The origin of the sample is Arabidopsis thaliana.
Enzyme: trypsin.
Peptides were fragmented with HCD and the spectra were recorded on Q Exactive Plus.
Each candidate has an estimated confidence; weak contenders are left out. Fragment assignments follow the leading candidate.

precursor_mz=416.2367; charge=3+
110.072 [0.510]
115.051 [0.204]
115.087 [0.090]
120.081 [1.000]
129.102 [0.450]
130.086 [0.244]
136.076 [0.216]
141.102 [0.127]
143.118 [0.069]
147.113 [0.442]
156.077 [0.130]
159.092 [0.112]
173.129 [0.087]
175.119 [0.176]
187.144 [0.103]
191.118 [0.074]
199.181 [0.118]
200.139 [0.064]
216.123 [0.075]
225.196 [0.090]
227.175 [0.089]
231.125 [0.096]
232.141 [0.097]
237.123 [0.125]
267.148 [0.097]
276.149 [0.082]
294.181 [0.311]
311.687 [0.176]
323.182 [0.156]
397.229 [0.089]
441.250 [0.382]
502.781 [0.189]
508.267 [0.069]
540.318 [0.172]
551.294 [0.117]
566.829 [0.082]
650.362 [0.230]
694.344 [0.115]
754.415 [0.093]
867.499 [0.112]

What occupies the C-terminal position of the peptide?
Lysine (K)

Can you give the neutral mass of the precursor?
Mass (neutral) 1245.688 Da, computed as (m/z − 1.00728) × 3.

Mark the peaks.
{"110.072": "Imm-H", "120.081": "Imm-F", "129.102": "y1-H2O", "130.086": "y1-NH3", "147.113": "y1", "294.181": "y2", "311.687": "y5-NH3++", "441.250": "y3", "502.781": "y8++", "540.318": "y4", "754.415": "y6", "867.499": "y7"}

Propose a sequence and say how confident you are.
K(gg)HLDVVFFK (confidence 0.99)

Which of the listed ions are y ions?
y1, y2, y3, y4, y6, y7 and y8.

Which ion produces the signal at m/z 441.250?
The annotation at m/z 441.250 is y3, which stands for the last 3 residues (FFK), charge 1+.